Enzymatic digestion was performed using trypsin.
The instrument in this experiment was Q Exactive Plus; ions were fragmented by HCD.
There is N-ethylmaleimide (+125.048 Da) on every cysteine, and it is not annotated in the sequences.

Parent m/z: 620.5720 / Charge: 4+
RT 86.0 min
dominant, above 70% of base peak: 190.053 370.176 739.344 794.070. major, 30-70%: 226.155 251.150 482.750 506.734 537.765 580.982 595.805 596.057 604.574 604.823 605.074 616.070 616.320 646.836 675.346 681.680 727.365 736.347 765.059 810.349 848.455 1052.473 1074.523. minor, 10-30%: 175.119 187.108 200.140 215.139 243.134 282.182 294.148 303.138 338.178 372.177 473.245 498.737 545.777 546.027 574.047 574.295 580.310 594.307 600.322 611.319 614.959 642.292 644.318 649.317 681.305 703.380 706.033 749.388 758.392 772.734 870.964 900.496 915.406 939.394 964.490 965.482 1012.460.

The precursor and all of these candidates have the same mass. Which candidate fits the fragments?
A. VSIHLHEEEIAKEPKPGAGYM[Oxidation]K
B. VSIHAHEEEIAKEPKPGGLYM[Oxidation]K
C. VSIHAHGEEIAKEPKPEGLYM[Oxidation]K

A, peptide VSIHLHEEEIAKEPKPGAGYM[Oxidation]K.

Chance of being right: 0.99
Annotation: [(294.148, "y2+"), (642.292, "y6+"), (739.344, "y7+"), (370.176, "y7++"), (964.490, "y9+"), (482.750, "y9++"), (611.319, "y11++"), (646.836, "y12++"), (703.380, "y13++"), (965.482, "y17++"), (681.680, "y18+++"), (727.365, "y19+++"), (545.777, "y19++++"), (765.059, "y20+++"), (574.047, "y20++++"), (794.070, "y21+++"), (595.805, "y21++++"), (187.108, "b2+"), (473.245, "b8++"), (1074.523, "b9+"), (537.765, "b9++"), (594.307, "b10++"), (758.392, "b13++"), (870.964, "b15++"), (580.982, "b15+++"), (675.346, "y7-CH4SO+"), (338.178, "y7-CH4SO++"), (900.496, "y9-CH4SO+"), (282.182, "b3-H2O+"), (749.388, "b13-H2O++"), (604.574, "p-CH4SO++++"), (616.070, "p-H2O++++"), (616.320, "p-NH3++++"), (200.140, "int AK"), (215.139, "int EI-CO"), (226.155, "int PK"), (243.134, "int EI"), (251.150, "int IH"), (372.177, "int EEI"), (546.027, "y19++++ M+1"), (574.295, "y20++++ M+1"), (596.057, "y21++++ M+1"), (604.823, "p-CH4SO++++ M+1"), (605.074, "p-CH4SO++++ M+2")]